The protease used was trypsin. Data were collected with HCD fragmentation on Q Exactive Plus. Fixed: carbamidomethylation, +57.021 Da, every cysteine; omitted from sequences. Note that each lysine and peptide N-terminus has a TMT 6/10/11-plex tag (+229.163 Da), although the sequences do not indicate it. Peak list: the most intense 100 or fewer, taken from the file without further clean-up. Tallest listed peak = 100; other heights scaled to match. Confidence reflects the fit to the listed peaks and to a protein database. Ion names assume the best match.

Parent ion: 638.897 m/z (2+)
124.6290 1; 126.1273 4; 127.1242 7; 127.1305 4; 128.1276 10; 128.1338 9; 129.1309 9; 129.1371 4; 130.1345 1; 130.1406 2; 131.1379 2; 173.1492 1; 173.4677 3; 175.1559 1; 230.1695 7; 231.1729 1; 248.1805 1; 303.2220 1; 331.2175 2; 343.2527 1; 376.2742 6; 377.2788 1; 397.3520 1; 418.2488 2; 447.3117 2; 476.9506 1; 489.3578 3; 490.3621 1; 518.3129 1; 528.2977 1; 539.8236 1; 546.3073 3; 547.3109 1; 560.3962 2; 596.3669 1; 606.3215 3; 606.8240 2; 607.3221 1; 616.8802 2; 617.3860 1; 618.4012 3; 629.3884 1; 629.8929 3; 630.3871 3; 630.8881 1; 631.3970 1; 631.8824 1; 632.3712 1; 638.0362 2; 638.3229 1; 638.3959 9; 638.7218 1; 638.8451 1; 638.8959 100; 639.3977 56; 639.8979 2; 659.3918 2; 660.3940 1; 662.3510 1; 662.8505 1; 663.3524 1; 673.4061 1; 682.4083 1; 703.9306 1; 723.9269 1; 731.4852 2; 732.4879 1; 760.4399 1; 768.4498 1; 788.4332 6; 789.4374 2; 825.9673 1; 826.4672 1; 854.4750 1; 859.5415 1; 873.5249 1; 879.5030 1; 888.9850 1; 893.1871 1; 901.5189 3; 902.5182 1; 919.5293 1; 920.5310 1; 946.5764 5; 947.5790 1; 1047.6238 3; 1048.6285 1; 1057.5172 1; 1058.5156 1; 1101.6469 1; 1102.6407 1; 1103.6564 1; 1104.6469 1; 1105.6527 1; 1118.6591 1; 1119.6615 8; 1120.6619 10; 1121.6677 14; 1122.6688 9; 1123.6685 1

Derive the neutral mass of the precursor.
Using (m/z − 1.00728) × 2, the mass is 1275.779 Da.

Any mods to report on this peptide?
No, there is none to report.

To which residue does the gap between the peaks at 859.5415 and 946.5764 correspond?
Peak-to-peak difference 87.0349; matches serine (S), residue mass 87.0320.

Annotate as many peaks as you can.
tag reporter 126.1273, tag reporter 127.1242, tag reporter 127.1305, tag reporter 128.1276, tag reporter 128.1338, tag reporter 129.1309, tag reporter 129.1371, tag reporter 130.1345, tag reporter 130.1406, tag reporter 131.1379, tag ion 230.1695, tag ion isotope 231.1729, a(1) 303.2220, b(1) 331.2175, y(1) 376.2742, y(1) isotope 377.2788, b(2) 418.2488, y(2) 489.3578, y(2) isotope 490.3621, a(3) 518.3129, b(3)-H2O 528.2977, b(3) 546.3073, b(3) isotope 547.3109, y(3) 618.4012, precursor-H2O++ 629.8929, a(4) 631.3970, precursor++ 638.8959, precursor++ isotope 639.3977, precursor++ 2nd isotope 639.8979, b(4) 659.3918, b(4) isotope 660.3940, y(4) 731.4852, y(4) isotope 732.4879, a(5) 760.4399, b(5) 788.4332, b(5) isotope 789.4374, y(5) 859.5415, a(6) 873.5249, b(6) 901.5189, b(6) isotope 902.5182, y(6) 946.5764, y(6) isotope 947.5790

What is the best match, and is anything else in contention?
TSQLEIK
Estimated probability: 99%

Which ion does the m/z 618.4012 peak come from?
The peak at m/z 618.4012 comes from y(3), that is, the last 3 residues (EIK), charge 1+.